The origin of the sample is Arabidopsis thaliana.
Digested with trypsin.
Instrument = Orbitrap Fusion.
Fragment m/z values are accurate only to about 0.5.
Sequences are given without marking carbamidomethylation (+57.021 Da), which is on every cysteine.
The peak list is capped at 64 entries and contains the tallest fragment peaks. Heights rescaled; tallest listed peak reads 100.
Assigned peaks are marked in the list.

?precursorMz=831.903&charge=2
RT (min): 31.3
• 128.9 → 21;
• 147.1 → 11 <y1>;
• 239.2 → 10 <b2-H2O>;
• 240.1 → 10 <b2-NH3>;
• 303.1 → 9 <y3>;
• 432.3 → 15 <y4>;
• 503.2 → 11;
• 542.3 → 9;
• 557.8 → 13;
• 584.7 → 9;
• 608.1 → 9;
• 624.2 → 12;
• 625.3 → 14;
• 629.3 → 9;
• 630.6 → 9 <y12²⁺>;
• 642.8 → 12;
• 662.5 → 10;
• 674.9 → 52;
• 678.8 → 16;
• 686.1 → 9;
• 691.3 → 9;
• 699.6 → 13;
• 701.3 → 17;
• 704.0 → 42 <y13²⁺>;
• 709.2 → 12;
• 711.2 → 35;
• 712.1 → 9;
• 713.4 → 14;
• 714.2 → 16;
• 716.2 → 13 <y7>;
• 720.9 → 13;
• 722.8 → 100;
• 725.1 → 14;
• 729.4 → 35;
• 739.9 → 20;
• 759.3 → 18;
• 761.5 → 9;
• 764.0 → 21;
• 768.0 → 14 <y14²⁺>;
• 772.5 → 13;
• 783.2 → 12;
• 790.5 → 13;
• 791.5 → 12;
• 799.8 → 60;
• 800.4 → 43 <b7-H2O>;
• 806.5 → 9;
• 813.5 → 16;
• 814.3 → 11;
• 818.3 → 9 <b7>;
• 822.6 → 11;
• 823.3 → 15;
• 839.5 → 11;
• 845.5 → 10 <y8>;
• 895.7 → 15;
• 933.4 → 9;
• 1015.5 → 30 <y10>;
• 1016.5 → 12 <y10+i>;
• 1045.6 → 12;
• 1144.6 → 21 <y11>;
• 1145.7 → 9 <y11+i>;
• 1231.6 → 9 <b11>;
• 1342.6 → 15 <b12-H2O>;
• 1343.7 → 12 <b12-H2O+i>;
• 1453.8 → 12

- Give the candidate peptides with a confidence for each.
  KQM(ox)DEGLEQGVEGVK
Match confidence: 0.99

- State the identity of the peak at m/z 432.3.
  The ion at m/z 432.3 is y4, corresponding to the last 4 residues (EGVK), charge 1+.

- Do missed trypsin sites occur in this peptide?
  1: after K1.

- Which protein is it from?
  Chloroplastic group IIB intron splicing facilitator CRS2-A, chloroplastic (CRS2A, Q9FKN4), residues 207 to 221; the same sequence is also encoded elsewhere (other genes: 4).

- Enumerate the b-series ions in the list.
  b7 and b11.